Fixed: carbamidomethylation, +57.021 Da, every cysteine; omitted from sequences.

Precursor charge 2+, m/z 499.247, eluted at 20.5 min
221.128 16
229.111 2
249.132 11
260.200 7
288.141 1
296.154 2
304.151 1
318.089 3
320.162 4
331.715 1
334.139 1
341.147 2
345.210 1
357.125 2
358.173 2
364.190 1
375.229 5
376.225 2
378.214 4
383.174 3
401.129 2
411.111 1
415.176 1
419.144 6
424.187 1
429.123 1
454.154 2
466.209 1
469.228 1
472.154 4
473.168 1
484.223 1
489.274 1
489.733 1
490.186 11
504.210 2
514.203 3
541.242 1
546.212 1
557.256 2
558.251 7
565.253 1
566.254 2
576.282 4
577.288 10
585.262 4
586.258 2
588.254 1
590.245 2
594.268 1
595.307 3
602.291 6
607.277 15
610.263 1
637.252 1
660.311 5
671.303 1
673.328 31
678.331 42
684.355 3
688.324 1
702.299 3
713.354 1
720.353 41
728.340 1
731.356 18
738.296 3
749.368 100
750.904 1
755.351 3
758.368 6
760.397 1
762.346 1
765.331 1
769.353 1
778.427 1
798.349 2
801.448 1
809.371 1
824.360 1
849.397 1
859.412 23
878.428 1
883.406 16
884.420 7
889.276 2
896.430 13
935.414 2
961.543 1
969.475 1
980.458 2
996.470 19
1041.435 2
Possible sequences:
1. TFATSDDLK (99%)
Modifications: none; Theoretical neutral mass: 996.4764 Da; Cleavages seen: 6 of 8; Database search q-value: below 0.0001; Precursor neutral mass: 996.479 Da; Residues whose order the peaks leave open: S5-D6, L8-K9
Marked peaks: 749.368 (y7) | 678.331 (y6) | 731.356 (y7-H2O) | 221.128 (a2) | 896.430 (y8) | 577.288 (y5) | 260.200 (y2) | 419.144 (int. TSDD) | 375.229 (y3) | 660.311 (y6-H2O) | 320.162 (b3) | 738.296 (b7) | 878.428 (y8-H2O)

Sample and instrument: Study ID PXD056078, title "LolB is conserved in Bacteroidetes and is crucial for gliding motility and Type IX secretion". The origin of the sample is Flavobacterium johnsoniae. For digestion, trypsin was used. Instrument: timsTOF Pro.